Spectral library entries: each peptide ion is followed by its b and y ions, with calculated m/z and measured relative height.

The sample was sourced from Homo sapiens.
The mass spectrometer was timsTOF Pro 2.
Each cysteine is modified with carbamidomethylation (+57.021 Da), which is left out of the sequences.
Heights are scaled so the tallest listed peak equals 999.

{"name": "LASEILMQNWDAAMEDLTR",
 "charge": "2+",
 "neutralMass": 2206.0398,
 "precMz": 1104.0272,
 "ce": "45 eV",
 "peak_mz": [276.167,401.203,504.278,514.287,627.371,633.320,758.412,764.361,906.435,1000.513,1021.462,1207.541,1321.584,1449.643],
 "RelativeIntensity": [999,382,441,176,896,749,632,147,382,426,162,191,162,294],
 "ann": ["y2","b4","y4","b5","b6","y5","b7","y6","y8","b9","y9","y10","y11","y12"]}

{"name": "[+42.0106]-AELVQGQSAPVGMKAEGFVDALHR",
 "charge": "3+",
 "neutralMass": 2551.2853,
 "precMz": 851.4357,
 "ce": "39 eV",
 "peak_mz": [243.098,312.178,356.182,455.250,496.299,583.309,611.326,621.833,640.330,687.353,710.394,715.864,765.398,813.925,849.443,857.463,892.959,914.484,956.989,985.499,1043.527,1049.529,1099.063,1114.564,1155.605,1189.594,1242.659,1430.721],
 "RelativeIntensity": [425,243,999,560,540,169,182,439,317,257,243,391,331,533,419,74,216,162,351,364,338,695,297,223,283,351,74,67],
 "ann": ["b2","y2","b3","b4","y4","b5","y5","y11++","b6","y12++","y6","y13++","y14++","y15++","y16++","y7","y17++","y8","y18++","y19++","y9","y20++","y21++","y10","y22++","b23++","y11","y13"]}

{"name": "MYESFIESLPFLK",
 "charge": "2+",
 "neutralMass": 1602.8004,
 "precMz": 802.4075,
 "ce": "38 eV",
 "peak_mz": [295.111,424.154,504.318,617.402,658.254,704.434,771.338,833.477,946.561,1093.629,1180.661],
 "RelativeIntensity": [500,185,629,759,185,999,259,185,740,851,185],
 "ann": ["b2","b3","y4","y5","b5","y6","b6","y7","y8","y9","y10"]}

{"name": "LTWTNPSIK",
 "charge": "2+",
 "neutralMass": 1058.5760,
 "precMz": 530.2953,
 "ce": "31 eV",
 "peak_mz": [347.229,444.282,558.325,659.372,800.394,845.452,946.499],
 "RelativeIntensity": [517,362,396,999,95,327,207],
 "ann": ["y3","y4","y5","y6","b7","y7","y8"]}

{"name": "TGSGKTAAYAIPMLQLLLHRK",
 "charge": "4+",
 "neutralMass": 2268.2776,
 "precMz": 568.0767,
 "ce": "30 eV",
 "peak_mz": [440.273,576.358,624.884,674.347,779.525,798.476,1020.668],
 "RelativeIntensity": [999,938,836,999,224,224,224],
 "ann": ["y3","y9++","y10++","b8","y6","y13++","y8"]}

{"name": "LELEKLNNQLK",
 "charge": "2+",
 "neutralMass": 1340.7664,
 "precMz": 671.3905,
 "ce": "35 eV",
 "peak_mz": [243.134,260.197,356.218,388.255,485.261,502.298,613.356,616.341,726.440,729.425,840.483,857.520,954.525,986.563,1082.584,1099.647,1195.668],
 "RelativeIntensity": [544,233,466,555,133,233,755,111,111,999,699,833,111,588,244,588,444],
 "ann": ["b2","y2","b3","y3","b4","y4","b5","y5","b6","y6","b7","y7","b8","y8","b9","y9","b10"]}

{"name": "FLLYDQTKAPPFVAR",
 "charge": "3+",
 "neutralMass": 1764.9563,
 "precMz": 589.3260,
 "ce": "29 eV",
 "peak_mz": [492.293,557.822,589.316,589.346,615.336,686.398,696.867,753.409,885.531,1114.637],
 "RelativeIntensity": [266,584,117,117,287,276,999,489,436,117],
 "ann": ["y4","y10++","b10++","y5","y11++","y6","y12++","y13++","y8","y10"]}